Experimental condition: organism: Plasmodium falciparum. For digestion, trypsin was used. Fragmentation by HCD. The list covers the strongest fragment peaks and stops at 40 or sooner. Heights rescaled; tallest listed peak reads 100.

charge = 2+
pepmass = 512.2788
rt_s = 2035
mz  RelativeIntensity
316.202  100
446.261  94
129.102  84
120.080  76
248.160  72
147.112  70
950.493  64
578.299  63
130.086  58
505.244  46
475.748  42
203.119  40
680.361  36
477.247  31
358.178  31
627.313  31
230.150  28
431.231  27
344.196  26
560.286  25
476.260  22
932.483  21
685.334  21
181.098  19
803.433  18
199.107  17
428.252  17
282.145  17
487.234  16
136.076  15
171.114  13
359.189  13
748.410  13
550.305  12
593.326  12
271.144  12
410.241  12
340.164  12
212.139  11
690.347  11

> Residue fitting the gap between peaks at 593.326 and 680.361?
Gap 87.035: serine (S), residue mass 87.032.

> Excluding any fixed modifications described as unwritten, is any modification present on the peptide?
No, none.

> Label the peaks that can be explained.
147.112: y1, 446.261: y4, 593.326: y5, 680.361: y6, 344.196: b3, 431.231: b4, 578.299: b5, 748.410: b7, 129.102: y1-H2O, 130.086: y1-NH3, 428.252: y4-H2O, 560.286: b5-H2O, 316.202: a3, 550.305: a5, 171.114: int(VA), 120.080: Imm-F

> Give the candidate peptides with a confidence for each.
1. MLVSFVAEK: firm

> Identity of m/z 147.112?
m/z 147.112 = y1; the last residue (K), charge 1+.

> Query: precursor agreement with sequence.
Theoretical m/z 512.2808; mass error -3.9 ppm.

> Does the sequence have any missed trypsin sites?
Zero missed sites.

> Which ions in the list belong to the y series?
y1, y4, y5 and y6.